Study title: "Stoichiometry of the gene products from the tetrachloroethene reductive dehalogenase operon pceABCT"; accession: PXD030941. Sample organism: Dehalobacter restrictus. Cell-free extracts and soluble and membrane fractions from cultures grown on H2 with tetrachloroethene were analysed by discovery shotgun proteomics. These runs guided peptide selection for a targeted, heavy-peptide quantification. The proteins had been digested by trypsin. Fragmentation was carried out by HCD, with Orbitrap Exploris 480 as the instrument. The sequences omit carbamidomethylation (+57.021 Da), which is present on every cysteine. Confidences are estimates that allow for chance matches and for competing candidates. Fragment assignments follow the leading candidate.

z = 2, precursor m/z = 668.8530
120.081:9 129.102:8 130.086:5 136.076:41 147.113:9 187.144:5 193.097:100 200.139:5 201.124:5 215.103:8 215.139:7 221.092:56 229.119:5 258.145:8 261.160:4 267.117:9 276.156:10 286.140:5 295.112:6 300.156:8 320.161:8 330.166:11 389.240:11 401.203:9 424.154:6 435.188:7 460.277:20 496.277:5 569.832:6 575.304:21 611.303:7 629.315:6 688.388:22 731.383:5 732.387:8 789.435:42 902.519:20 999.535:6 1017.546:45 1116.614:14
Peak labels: y1 147.113, y2 276.156, y3 389.240, y4 460.277, y5 575.304, y6 688.388, y7 789.435, y8 902.519, y9 1017.546, y10 1116.614, b2 221.092, b3 320.161, b4 435.188, y1-H2O 129.102, y1-NH3 130.086, y2-H2O 258.145, y9-H2O 999.535, a2 193.097, int. LT-CO 187.144, int. DL-CO 201.124, int. VD 215.103, int. LT 215.139, int. DL 229.119, int. IDA 300.156, int. DLT 330.166, int. TIDA 401.203, imm(Y) 136.076
Peptide: GYVDLTIDALEK, almost certain, 99%
Calculated monoisotopic mass: 1335.6922 Da; Precursor error: -0.6 ppm; Matched intensity: 86%; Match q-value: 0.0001; Organism: Dehalobacter restrictus; Precursor neutral mass: 1335.691 Da